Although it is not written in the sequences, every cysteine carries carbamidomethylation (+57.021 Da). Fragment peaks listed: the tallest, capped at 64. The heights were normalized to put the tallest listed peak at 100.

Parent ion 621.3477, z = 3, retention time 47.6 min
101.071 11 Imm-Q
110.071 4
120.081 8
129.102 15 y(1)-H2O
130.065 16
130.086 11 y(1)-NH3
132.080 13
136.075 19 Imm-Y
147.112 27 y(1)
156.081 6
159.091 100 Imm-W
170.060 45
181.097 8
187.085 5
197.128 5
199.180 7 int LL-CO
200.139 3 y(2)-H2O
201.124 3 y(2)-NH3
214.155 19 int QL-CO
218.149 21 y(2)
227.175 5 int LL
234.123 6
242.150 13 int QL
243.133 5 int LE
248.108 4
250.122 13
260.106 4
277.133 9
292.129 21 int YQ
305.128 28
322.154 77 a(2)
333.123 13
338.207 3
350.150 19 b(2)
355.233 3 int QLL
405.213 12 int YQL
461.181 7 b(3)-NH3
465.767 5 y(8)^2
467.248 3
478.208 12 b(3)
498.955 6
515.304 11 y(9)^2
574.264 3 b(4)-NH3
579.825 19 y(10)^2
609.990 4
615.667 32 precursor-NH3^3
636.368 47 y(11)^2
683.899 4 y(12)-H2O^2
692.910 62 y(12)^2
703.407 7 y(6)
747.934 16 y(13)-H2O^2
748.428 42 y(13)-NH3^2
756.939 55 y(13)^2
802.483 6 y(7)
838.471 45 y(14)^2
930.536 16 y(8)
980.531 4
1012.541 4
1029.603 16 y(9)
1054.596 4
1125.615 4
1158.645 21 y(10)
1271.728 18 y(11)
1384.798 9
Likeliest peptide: WYQLLEVQVRESLAK
ID confidence: confident
Calculated monoisotopic mass: 1861.0098 Da | Order not shown by the fragments: R10-L13

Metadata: Sample origin: Homo sapiens. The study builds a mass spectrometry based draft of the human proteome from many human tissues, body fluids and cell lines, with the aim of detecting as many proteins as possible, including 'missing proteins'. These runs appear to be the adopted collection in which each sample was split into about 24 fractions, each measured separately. Digestion enzyme: trypsin. MS/MS fragmentation: HCD.